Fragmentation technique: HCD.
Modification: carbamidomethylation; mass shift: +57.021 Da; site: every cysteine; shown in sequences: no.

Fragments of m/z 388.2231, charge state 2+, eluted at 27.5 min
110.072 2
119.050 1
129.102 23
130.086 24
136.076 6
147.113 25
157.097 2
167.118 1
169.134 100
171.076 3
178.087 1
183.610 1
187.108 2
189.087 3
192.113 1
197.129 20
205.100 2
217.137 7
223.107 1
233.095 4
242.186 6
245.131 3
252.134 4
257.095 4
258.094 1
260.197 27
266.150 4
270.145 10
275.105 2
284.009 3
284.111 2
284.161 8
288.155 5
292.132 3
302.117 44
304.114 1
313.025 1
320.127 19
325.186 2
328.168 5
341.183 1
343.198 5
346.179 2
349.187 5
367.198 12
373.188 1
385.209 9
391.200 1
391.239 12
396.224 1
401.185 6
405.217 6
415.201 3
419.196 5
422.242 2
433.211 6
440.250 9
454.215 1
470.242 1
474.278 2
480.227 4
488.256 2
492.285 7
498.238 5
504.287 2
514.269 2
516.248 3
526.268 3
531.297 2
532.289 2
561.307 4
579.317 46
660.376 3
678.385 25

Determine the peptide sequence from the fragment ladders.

The neutral mass of the precursor (m/z 388.2231, 2+) is 774.432 Da.

The y series goes from the C-terminus, and its starting value is water plus a proton (19.018):
y1 147.113: +128.095 = K
y2 260.197: +113.084 = L/I
y3 391.239: +131.042 = M
y4 492.285: +101.046 = T
y5 579.317: +87.032 = S
y6 678.385: +99.068 = V
From: last y ion; to: whole peptide (MH+); difference: 97.05 = P

Take a proton (1.007) as the start and read the b series from the N-terminus:
b2 197.129: +196.122 = possibly P + V (order not shown)
b3 284.161: +87.032 = S
b4 385.209: +101.048 = T
b5 516.248: +131.039 = M
Gap between the last b ion and the whole peptide (MH+, less water): 241.18 = possibly K + L/I (order not shown)

The match is the peptide PVSTMIK. Its calculated mass is 774.431 Da. These steps cannot tell L from I.

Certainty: confident, 99%
Ion assignments:
* 129.102 = y1-H2O
* 130.086 = y1-NH3
* 147.113 = y1
* 169.134 = a2
* 171.076 = internal-ST-H2O
* 187.108 = internal-VS
* 189.087 = internal-ST
* 197.129 = b2
* 205.100 = internal-TM-CO
* 217.137 = internal-MI-CO
* 233.095 = internal-TM
* 242.186 = y2-H2O
* 245.131 = internal-MI
* 260.197 = y2
* 266.150 = b3-H2O
* 270.145 = internal-VST-H2O
* 284.161 = b3
* 288.155 = internal-VST
* 302.117 = internal-STM-H2O
* 320.127 = internal-STM
* 328.168 = internal-TMI-H2O
* 346.179 = internal-TMI
* 367.198 = b4-H2O
* 385.209 = b4
* 391.239 = y3
* 419.196 = internal-VSTM
* 433.211 = internal-STMI
* 474.278 = y4-H2O
* 488.256 = a5
* 492.285 = y4
* 498.238 = b5-H2O
* 516.248 = b5
* 561.307 = y5-H2O
* 579.317 = y5
* 660.376 = y6-H2O
* 678.385 = y6